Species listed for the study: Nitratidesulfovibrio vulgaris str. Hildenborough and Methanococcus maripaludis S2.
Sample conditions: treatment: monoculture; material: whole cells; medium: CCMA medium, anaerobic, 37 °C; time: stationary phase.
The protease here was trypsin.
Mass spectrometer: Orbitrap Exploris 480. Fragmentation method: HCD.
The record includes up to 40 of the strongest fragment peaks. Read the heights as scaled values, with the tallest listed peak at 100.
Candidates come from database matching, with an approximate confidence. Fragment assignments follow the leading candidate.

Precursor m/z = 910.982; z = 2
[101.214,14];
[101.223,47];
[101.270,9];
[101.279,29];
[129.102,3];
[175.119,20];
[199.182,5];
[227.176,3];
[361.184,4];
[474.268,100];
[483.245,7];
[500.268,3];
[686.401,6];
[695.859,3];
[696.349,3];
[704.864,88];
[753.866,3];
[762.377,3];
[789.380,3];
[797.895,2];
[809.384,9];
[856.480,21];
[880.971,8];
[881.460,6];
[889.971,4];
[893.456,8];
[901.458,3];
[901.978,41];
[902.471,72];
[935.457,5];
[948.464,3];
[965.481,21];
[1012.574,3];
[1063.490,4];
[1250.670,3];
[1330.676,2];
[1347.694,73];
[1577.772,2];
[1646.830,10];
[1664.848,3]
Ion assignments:
175.119,y1+ +R
361.184,y3+ +GE
474.268,y4+ +I
809.384,y7+ +GYD
965.481,y8+ +R
483.245,y8++
704.864,y12++
762.377,y13++ +D
797.895,y14++ +A
227.176,b2+ +II
500.268,b5+ +ADS
856.480,b8+ +LKD
1012.574,b9+ +R
1347.694,b12+ +GYD
1646.830,b15+ +IGE
1063.490,y9-NH3+
695.859,y12-H2O++
696.349,y12-NH3++
753.866,y13-NH3++
789.380,y14-NH3++
1330.676,b12-NH3+
199.182,a2+
901.978,p-H2O++
902.471,p-NH3++
Proposed sequence: IIADSLKDRGYDIGER
ID confidence: 0.99
Monoisotopic mass: 1819.9428 Da | Bonds covered: 9 of 15 | Protein match: Global nitrogen regulator NrpR (nrpR, Q6LZL7) | Precursor neutral mass: 1819.949 Da